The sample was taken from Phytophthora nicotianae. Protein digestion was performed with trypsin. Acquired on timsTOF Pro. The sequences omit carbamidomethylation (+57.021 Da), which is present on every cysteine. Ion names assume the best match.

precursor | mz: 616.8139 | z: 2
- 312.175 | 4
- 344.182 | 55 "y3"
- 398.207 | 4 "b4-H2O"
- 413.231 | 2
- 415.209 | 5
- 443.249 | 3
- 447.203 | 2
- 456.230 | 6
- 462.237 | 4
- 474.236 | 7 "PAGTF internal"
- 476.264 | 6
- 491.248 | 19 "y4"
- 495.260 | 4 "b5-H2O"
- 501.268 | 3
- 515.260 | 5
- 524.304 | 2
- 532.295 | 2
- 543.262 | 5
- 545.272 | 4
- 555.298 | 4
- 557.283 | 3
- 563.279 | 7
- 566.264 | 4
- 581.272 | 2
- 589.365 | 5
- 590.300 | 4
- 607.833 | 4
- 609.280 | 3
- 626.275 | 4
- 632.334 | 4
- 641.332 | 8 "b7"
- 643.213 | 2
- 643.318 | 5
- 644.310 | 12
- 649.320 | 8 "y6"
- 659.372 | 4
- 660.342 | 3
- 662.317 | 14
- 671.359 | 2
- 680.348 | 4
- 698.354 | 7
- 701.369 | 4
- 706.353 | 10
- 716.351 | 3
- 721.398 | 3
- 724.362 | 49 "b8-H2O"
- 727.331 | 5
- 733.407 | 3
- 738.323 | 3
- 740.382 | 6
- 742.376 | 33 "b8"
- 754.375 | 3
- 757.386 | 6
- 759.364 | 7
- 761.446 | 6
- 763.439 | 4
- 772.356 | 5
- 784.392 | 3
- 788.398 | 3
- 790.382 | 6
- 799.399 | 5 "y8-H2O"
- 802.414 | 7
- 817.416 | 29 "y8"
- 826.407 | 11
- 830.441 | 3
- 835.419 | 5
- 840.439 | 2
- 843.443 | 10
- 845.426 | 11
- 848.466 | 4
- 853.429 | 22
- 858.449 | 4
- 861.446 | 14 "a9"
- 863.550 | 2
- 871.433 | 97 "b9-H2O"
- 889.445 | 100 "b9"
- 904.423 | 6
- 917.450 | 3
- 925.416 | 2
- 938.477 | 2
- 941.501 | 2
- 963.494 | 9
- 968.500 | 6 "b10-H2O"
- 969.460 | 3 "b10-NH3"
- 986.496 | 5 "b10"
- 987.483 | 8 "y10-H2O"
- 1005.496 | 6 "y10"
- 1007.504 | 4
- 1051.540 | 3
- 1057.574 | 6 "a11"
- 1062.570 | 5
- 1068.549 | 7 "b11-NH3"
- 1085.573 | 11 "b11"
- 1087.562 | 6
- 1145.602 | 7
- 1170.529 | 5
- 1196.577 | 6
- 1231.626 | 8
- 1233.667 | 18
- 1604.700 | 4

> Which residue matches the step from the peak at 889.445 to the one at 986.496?
Observed difference: 97.051. Matching residue: proline (P). Residue mass: 97.053.

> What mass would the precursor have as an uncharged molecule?
Computed: 1231.613 Da. Method: (m/z − 1.00728) × 2.

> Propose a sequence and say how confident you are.
VQTSPAGTFPVE
Conf.: high
Could also be: -

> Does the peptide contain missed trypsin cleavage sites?
None present.

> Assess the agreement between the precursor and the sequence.
That is an error of +3.9 ppm, since the calculated m/z is 616.8115.

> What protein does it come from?
Phosphate carrier protein (AM587_10009230, W2LSR8), residues 176 to 187 (shared; other genes: 1).

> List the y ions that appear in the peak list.
y3, y4, y6, y8 and y10.